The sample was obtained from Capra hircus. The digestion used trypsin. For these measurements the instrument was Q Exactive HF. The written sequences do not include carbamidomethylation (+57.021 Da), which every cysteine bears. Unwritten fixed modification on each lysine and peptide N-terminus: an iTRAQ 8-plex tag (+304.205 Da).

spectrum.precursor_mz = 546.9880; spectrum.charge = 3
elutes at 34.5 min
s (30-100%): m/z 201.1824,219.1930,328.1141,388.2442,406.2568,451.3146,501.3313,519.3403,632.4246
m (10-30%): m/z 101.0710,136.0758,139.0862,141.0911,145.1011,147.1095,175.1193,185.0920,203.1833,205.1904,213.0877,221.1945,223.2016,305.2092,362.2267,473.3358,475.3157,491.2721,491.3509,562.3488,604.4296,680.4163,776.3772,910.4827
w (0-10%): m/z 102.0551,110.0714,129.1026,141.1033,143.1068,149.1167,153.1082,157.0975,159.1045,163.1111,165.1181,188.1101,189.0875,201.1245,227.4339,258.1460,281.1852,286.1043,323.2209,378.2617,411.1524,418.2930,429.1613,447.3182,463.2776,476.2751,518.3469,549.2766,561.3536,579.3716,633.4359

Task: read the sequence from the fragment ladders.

With a charge of 3+, the precursor at m/z 546.9880 amounts to 1637.942 Da as a neutral molecule.

y ions read from the C-terminal end; the starting point is water plus a proton (19.018):
y1 451.3146: +432.2968 = K(+304.21)
y2 579.3716: +128.0570 = Q
y3 680.4163: +101.0447 = T
From the last y ion to the whole peptide (MH+): 958.53 = a gap that this step does not resolve

b ladder, starting at 1.007 for a proton, read from the N-terminus:
b1 406.2568: +405.2495 = T with the terminal +304.21
b2 519.3403: +113.0835 = L/I
b3 632.4246: +113.0843 = L/I

Between the cleavages of b 632.4246 and y 680.4163, by the precursor mass: 327.12 = a gap that this step does not resolve

That gives TLL<gap 327.12>TQK; these steps do not settle the rest. L = Leu or Ile.

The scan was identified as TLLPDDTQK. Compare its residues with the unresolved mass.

327.12: PDD, 327.107 by calculation
Its calculated mass is 1637.945 Da, and the precursor gives 1637.942.

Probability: 99%
Peak identities:
mz,ion
101.0710,immonium Q
305.2092,tag ion
328.1141,int(PDD)
378.2617,a1+
406.2568,b1+
429.1613,int(PDDT)
451.3146,y1+
491.3509,a2+
501.3313,b2-H2O+
519.3403,b2+
562.3488,y2-NH3+
579.3716,y2+
604.4296,a3+
632.4246,b3+
680.4163,y3+